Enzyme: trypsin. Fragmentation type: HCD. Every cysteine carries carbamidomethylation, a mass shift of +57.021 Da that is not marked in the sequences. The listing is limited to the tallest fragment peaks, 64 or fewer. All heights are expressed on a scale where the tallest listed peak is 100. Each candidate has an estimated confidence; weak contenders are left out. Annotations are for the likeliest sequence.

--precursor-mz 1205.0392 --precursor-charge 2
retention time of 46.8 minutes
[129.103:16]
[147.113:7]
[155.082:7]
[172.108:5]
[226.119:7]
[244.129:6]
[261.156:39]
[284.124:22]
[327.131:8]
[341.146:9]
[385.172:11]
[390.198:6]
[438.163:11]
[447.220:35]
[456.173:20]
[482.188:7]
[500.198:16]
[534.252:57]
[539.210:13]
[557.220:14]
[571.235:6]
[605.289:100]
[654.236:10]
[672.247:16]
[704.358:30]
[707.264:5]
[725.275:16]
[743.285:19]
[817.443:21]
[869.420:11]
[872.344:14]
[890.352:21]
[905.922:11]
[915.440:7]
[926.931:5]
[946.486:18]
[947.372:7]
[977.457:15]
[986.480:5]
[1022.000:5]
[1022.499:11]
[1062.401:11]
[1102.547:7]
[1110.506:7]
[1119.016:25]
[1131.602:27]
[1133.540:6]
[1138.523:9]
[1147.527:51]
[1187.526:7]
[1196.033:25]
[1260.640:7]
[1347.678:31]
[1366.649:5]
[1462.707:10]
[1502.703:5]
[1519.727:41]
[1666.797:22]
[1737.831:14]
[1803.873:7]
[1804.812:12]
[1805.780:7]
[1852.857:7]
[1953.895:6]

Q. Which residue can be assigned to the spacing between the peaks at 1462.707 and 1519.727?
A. With a residue mass of 57.021, glycine (G) matches the gap of 57.020.

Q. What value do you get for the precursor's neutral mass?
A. Using (m/z − 1.00728) × 2, the mass is 2408.064 Da.

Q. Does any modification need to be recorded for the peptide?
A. Yes, this peptide has deamidation on N11.

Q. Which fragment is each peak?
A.
605.289,y6
534.252,y5
1147.527,y23 2+
1519.727,y15
261.156,y2
447.220,y4
1347.678,y13
704.358,y7
1131.602,y11
1119.016,y22 2+
1196.033,prec-H2O 2+
284.124,internal PGE
1666.797,y16
817.443,y8
890.352,b9
456.173,b5
743.285,b8
946.486,y9
672.247,b7
129.103,y1-H2O
500.198,internal PGETD
725.275,b8-H2O
977.457,y19 2+
557.220,b6
872.344,b9-H2O
1737.831,y17
539.210,b6-H2O
1062.401,b11
438.163,b5-H2O
869.420,y17 2+
385.172,internal PGET
1462.707,y14
654.236,b7-H2O
341.146,internal GPGE
1138.523,y23-H2O 2+
327.131,b4
947.372,b10
1852.857,y18
1260.640,y12
1110.506,y22-NH3 2+
155.082,internal GP
147.113,y1
244.129,y2-NH3
571.235,internal PGETDA
390.198,y3
1953.895,y19
1502.703,y15-NH3
926.931,y18 2+

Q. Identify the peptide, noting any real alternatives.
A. DGPGETDAFGN(deam)SEGKELVASGENK
Assignment confidence: very strong, 99%